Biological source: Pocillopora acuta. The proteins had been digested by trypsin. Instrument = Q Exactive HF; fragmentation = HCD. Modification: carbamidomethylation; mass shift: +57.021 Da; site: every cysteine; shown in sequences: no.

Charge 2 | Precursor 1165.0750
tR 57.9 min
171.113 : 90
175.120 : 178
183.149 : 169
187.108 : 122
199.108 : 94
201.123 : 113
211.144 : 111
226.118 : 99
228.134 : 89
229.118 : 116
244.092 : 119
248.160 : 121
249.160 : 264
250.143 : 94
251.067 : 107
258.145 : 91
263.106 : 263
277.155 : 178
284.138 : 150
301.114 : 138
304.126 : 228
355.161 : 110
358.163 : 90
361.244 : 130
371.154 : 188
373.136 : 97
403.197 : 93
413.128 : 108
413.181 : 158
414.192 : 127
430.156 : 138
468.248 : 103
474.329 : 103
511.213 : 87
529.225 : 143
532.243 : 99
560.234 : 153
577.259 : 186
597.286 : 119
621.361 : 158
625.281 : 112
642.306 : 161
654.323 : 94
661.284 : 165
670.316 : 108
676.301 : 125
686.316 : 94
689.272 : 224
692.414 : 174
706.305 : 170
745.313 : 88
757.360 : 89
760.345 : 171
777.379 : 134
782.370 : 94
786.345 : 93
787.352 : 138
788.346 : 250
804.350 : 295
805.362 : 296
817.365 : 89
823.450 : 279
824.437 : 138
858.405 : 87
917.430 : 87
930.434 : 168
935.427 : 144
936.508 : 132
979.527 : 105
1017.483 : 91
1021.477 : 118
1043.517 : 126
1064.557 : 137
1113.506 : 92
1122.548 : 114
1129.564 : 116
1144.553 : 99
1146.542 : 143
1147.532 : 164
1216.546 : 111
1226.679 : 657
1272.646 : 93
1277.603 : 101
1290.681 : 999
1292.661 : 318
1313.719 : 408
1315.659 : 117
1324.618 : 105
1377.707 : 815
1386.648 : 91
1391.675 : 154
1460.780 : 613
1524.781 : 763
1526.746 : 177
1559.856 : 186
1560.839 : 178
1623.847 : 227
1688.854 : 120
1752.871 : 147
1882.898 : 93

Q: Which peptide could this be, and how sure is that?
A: YLGNEEVFSPEQIMAM(ox)LLTK
Reliability: 95%

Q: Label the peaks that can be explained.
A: 248.160 = y2 | 249.160 = a2 | 277.155 = b2 | 301.114 = int GNE | 355.161 = int PEQ | 358.163 = int EEV | 361.244 = y3 | 373.136 = int NEE | 430.156 = int GNEE | 468.248 = int PEQI | 474.329 = y4 | 560.234 = b5-NH3 | 577.259 = b5 | 621.361 = y5 | 689.272 = b6-NH3 | 706.305 = b6 | 777.379 = a7 | 787.352 = b7-H2O | 788.346 = b7-NH3 | 805.362 = b7 | 823.450 = y7 | 935.427 = b8-NH3 | 936.508 = y8 | 1021.477 = b9-H2O | 1226.679 = y11-CH4SO | 1272.646 = y11-H2O | 1290.681 = y11 | 1313.719 = y12-CH4SO | 1377.707 = y12 | 1460.780 = y13-CH4SO | 1524.781 = y13 | 1559.856 = y14-CH4SO | 1623.847 = y14 | 1752.871 = y15